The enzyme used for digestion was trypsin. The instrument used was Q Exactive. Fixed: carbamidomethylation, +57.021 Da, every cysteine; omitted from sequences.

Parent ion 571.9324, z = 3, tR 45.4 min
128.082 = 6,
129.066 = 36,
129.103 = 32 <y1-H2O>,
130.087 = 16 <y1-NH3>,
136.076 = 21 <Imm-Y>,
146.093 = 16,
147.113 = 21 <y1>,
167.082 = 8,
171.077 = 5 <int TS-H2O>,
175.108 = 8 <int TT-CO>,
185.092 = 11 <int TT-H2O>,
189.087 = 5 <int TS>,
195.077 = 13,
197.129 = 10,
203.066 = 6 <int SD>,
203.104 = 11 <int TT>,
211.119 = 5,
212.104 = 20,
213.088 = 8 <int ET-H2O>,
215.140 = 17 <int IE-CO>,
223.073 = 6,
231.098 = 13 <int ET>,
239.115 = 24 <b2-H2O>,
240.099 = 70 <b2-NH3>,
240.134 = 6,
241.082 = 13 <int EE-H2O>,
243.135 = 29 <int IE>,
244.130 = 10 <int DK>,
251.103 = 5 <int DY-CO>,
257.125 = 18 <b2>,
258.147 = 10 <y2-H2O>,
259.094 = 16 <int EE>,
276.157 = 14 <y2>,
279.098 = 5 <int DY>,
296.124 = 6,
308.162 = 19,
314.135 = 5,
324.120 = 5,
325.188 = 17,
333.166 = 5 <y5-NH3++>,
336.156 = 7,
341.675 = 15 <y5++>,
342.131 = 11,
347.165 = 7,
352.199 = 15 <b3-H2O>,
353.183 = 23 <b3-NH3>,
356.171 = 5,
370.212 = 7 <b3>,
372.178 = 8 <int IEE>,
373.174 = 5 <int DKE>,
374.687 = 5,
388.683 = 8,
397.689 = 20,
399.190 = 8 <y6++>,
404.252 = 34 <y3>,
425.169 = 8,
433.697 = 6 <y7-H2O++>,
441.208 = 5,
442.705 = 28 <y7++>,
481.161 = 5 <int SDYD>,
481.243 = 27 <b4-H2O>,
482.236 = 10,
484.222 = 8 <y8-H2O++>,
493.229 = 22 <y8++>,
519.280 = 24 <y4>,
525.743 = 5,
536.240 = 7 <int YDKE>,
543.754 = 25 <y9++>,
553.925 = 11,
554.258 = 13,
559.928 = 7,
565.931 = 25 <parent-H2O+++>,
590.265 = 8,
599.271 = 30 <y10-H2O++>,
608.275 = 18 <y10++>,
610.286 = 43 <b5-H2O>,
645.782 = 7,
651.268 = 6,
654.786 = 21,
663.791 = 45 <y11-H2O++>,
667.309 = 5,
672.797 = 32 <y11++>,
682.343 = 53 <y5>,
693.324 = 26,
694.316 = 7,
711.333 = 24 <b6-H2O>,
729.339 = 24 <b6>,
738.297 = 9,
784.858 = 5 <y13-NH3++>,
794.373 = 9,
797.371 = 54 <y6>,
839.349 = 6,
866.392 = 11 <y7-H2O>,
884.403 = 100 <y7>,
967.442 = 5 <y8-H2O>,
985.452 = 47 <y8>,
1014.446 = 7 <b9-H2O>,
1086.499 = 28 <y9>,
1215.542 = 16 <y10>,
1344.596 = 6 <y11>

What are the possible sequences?
1. QQIEETTSDYDKEK (confidence 0.99)

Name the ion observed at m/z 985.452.
mz=985.452; ion=y8; description=the last 8 residues (TSDYDKEK), charge 1+

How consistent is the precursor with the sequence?
That is an error of +0.7 ppm, since the calculated m/z is 571.9320.

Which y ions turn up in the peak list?
y1, y2, y3, y4, y5, y6, y7, y8, y9, y10 and y11.

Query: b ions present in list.
b2, b3 and b6.